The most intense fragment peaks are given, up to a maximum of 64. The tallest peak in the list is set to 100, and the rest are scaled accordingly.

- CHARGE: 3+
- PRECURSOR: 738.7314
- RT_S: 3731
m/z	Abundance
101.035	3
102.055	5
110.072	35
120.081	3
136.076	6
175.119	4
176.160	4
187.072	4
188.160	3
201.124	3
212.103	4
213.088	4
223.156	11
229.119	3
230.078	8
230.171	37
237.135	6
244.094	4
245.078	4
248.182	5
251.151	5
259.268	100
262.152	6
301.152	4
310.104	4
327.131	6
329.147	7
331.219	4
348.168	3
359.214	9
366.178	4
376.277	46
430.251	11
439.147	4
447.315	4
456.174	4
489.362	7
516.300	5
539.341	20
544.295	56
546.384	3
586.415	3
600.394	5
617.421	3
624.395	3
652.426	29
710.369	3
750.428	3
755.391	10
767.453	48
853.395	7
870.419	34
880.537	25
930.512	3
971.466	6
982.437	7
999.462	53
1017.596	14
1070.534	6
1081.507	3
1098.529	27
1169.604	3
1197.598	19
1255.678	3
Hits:
1. (tmt)-EANPNDEVVHIDLYK(tmt) 0.99
Modified residues: a TMT 6/10/11-plex tag on the N-terminus and a TMT 6/10/11-plex tag on K15; Formula: C93[13C]8H158N22[15N]2O31; Calculated mass: 2213.1734 Da; Protein's organism: Bacillus subtilis; Precursor neutral mass: 2213.172 Da; Residues whose order the peaks leave open: P4-N5
Ions assigned: 544.295 -> b3, 999.462 -> b7, 767.453 -> y4, 376.277 -> y1, 230.171 -> intact tag, 110.072 -> imm. H, 870.419 -> b6, 652.426 -> y3, 1098.529 -> b8, 880.537 -> y5, 539.341 -> y2, 1197.598 -> b9, 1017.596 -> y6, 223.156 -> int. HI-CO, 430.251 -> b2, 755.391 -> b5, 359.214 -> b1, 230.078 -> int. ND, 982.437 -> b7-NH3, 853.395 -> b6-NH3, 136.076 -> imm. Y, 971.466 -> a7, 1070.534 -> a8, 327.131 -> int. PND, 237.135 -> int. VH, 102.055 -> imm. E, 516.300 -> a3, 251.151 -> int. HI, 456.174 -> int. PNDE, 331.219 -> a1, 212.103 -> int. NP, 245.078 -> int. DE, 366.178 -> int. HID, 750.428 -> y4-NH3, 1169.604 -> a9, 1081.507 -> b8-NH3, 201.124 -> int. EV-CO, 229.119 -> int. EV

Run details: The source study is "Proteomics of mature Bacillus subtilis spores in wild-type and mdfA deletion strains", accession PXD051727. The sample comes from Bacillus subtilis PY79. Recorded for this sample: strain: PY79; material: mature spores; extract: high pH reversed-phase peptide fraction; fraction: 1. Digestion was done with trypsin. The instrument was Orbitrap Fusion.